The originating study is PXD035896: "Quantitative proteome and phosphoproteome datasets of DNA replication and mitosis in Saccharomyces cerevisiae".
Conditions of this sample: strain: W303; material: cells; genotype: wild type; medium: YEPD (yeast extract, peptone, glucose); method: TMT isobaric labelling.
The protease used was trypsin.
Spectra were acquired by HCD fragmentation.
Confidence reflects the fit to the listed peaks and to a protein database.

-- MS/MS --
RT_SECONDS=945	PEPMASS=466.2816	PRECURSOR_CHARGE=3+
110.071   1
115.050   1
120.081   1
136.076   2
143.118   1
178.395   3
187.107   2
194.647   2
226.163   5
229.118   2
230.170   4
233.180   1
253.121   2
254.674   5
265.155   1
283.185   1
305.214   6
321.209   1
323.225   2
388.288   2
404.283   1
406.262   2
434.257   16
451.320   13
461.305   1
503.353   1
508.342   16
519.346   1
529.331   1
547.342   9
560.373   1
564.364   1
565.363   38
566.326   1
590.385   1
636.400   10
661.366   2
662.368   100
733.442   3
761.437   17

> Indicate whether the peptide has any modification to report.
Yes, report a TMTpro tag on the N-terminus and a TMTpro tag on K8.

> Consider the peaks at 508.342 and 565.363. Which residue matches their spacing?
A gap of 57.021 fits glycine (G), residue mass 57.021.

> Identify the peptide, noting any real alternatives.
1. [+304.2071]-EIDVAGGK[+304.2071], near certain, 99%

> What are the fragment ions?
mz,ion
115.050,internal GG
226.163,y1++
229.118,internal ID
254.674,y2++
283.185,y3++
305.214,whole tag
406.262,a1
434.257,b1
451.320,y1
508.342,y2
519.346,a2
529.331,b2-H2O
547.342,b2
565.363,y3
636.400,y4
662.368,b3
733.442,a4
761.437,b4